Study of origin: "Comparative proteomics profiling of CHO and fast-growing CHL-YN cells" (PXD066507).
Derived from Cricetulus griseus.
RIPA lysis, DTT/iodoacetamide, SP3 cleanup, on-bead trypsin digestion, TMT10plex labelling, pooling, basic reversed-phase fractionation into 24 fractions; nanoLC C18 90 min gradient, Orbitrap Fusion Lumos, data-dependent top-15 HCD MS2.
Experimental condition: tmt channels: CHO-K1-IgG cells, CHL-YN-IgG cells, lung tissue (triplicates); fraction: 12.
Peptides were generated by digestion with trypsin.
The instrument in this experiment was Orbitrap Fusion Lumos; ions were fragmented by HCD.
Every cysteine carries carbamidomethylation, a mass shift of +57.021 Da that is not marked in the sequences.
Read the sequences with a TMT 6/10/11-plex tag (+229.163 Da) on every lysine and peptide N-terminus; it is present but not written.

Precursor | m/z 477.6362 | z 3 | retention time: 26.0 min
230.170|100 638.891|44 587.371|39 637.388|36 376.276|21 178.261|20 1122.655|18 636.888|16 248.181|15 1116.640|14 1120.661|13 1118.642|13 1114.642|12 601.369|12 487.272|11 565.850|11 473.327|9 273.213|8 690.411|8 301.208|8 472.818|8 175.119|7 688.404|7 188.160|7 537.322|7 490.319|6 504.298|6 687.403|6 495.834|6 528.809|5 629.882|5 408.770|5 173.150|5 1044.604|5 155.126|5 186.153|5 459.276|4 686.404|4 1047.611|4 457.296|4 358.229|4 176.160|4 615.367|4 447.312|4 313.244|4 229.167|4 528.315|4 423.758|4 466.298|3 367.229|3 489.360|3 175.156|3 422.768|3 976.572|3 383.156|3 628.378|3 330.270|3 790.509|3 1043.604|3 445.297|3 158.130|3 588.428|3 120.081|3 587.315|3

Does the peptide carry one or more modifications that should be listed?
None to report.

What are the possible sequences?
AGEKPNK (99%)

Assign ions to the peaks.
230.170 = intact tag, 273.213 = a1, 301.208 = b1, 358.229 = b2, 376.276 = y1, 422.768 = b4++, 459.276 = a3, 472.818 = y4++, 487.272 = b3, 490.319 = y2, 528.315 = b6++, 565.850 = y6++, 587.371 = y3

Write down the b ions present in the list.
b1, b2, b3, b4 and b6.

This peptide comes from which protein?
CTD small phosphatase-like protein 2 (Ctdspl2, A0A3L7HEM4), residues 89 to 95.

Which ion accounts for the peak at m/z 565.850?
The m/z 565.850 peak is y6++, meaning the last 6 residues (GEKPNK), charge 2+.

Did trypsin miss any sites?
Zero missed sites.